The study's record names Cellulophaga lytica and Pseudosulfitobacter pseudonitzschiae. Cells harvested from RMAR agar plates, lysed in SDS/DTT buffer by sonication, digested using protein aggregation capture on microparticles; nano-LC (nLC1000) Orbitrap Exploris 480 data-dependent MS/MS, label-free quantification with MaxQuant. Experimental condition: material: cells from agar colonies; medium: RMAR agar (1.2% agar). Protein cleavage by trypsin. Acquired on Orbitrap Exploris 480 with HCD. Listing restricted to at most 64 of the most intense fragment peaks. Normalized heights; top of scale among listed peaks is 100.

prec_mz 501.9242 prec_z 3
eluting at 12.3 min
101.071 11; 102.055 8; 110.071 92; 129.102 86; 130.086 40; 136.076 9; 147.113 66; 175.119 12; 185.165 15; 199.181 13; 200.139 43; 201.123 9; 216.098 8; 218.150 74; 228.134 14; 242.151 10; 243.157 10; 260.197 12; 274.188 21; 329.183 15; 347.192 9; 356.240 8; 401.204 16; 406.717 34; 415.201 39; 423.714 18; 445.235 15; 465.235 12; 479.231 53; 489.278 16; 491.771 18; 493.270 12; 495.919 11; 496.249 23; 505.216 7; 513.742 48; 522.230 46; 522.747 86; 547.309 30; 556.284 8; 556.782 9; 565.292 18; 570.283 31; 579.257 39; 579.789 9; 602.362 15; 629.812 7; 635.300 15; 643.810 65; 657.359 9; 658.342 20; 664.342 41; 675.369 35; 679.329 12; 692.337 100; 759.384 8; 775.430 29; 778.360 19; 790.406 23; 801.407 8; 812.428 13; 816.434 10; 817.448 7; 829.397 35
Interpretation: RYSDGLHQSIEAK (99%)
Modifications: none; Calculated mass: 1502.7478 Da; Precursor error: +2.0 ppm; Bonds covered: 9 of 12; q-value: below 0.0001; Protein: Protein translocase subunit SecA (secA, F0RFD6); Protein positions: 528-540; Precursor neutral mass: 1502.751 Da
Fragment annotation: 147.113 -> y1; 218.150 -> y2; 347.192 -> y3; 547.309 -> y5; 675.369 -> y6; 812.428 -> y7; 406.717 -> y7++; 491.771 -> y9++; 522.230 -> b4; 579.257 -> b5; 692.337 -> b6; 829.397 -> b7; 415.201 -> b7++; 479.231 -> b8++; 522.747 -> b9++; 643.810 -> b11++; 679.329 -> b12++; 129.102 -> y1-H2O; 130.086 -> y1-NH3; 200.139 -> y2-H2O; 201.123 -> y2-NH3; 329.183 -> y3-H2O; 657.359 -> y6-H2O; 658.342 -> y6-NH3; 513.742 -> b9-H2O++; 570.283 -> b10-H2O++; 635.300 -> b11-NH3++; 664.342 -> a6; 495.919 -> p-H2O+++; 496.249 -> p-NH3+++; 216.098 -> QS internal; 401.204 -> SIEA internal; 101.071 -> immonium Q; 102.055 -> immonium E; 110.071 -> immonium H; 136.076 -> immonium Y